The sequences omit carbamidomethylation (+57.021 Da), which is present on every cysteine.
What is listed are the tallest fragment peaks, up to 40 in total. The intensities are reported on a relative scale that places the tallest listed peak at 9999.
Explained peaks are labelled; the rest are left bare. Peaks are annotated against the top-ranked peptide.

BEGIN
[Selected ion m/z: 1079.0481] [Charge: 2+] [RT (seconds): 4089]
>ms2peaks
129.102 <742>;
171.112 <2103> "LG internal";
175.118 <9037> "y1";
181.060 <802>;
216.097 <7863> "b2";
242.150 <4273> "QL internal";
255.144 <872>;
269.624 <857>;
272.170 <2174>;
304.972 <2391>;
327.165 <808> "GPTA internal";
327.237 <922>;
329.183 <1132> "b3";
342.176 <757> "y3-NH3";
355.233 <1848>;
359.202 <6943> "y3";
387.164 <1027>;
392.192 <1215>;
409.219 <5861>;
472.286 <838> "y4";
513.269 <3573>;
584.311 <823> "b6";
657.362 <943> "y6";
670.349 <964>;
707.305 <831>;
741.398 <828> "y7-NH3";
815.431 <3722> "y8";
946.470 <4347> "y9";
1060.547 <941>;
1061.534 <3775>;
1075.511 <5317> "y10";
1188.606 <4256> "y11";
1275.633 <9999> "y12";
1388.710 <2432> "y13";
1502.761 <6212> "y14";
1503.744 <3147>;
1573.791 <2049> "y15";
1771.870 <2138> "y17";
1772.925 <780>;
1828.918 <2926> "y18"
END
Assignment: SQLGPTANLSLEMGTGQLPSR
Est. probability: 99%
Mods: none
Chemical formula: C90H153N27O32S
Precursor error: -3.7 ppm
Share of listed intensity explained: 71%
Taxon: Mus musculus
Neutral mass: 2156.082 Da

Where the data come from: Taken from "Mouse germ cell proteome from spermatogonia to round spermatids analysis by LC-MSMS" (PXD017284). Source species: Mus musculus. Experimental condition: material: male germ cells; fraction: fraction 4. The digesting enzyme was trypsin. Fragmentation: HCD; instrument: Q Exactive HF.